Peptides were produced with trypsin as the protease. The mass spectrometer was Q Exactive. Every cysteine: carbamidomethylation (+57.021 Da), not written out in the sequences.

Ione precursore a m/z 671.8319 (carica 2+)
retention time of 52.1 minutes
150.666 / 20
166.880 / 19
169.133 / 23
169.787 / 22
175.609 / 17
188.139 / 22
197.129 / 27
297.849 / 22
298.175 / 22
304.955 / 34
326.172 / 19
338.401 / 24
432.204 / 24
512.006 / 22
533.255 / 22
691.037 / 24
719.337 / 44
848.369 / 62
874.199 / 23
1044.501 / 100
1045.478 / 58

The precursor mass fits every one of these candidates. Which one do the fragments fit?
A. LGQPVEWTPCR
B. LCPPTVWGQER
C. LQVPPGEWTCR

A fits best. Matched b and y ions by option: 5 for A, 0 for B and 0 for C.

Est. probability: 99%
Fragment annotation: internal PVE = 326.172; y3 = 432.204; y4 = 533.255; y5 = 719.337; y6 = 848.369; y8 = 1044.501